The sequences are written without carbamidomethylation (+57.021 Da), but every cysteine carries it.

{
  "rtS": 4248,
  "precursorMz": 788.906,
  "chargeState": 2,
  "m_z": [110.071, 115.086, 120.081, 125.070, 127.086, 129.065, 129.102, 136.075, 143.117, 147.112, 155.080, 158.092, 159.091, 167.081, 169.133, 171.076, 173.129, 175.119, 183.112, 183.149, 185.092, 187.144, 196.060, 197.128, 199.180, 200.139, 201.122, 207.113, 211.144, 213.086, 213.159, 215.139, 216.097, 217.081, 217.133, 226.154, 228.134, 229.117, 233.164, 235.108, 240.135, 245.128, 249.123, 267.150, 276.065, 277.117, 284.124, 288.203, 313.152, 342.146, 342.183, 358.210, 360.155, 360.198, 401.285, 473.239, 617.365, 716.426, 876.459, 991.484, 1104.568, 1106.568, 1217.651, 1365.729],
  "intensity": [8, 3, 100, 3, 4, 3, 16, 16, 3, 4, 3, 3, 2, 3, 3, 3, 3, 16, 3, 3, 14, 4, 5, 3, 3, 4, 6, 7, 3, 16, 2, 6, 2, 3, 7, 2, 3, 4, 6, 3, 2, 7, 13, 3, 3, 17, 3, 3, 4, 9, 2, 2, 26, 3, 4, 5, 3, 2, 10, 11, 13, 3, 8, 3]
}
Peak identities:
y1	175.119
y2	288.203
y3	401.285
y5	617.365
y6	716.426
y7	876.459
y8	991.484
y9	1104.568
y10	1217.651
b2	213.086
b3	360.155
b4	473.239
y1-17	158.092
b3-18	342.146
a2	185.092
int(LD-28)	201.122
int(SE)	217.081
int(PF-28)	217.133
int(LD)	229.117
int(PF)	245.128
int(DC)	276.065
int(PFL)	358.210
immonium F	120.081
Candidates, best first:
1) DPFLLDCVSEIIR | firm
Mods: only the fixed ones
Elemental formula: C70H113N17O22S
Bonds covered: 10 of 12
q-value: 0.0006
Order not shown by the fragments: D1-P2, S9-E10

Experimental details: The protease used was trypsin. The method of fragmentation was HCD.